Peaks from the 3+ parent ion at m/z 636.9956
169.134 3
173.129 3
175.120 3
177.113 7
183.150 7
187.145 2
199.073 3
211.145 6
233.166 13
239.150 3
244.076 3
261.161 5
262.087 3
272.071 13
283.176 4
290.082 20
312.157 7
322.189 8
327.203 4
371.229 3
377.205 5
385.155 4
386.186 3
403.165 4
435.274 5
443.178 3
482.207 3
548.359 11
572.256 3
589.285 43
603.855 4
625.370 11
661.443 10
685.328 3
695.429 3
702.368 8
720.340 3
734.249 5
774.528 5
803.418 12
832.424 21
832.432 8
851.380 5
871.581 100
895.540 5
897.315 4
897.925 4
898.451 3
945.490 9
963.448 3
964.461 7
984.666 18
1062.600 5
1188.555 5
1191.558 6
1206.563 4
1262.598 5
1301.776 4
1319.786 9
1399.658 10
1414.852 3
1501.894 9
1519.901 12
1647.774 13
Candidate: LAMQEFMILPVGAAN(deam)FR
Chance of being right: 0.50
Annotation:
- 175.120: y1
- 322.189: y2
- 720.340: b6
- 832.432: y8
- 851.380: b7
- 898.451: y16^2
- 964.461: b8

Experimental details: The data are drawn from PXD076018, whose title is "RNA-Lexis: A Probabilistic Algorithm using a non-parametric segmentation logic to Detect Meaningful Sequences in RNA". The sample material stems from Homo sapiens. Proteins were subjected to digestion with trypsin. MS/MS acquired on Orbitrap Exploris 480. The peak lists were processed by MaxQuant, which moves fragments of known charge to their 1+ m/z.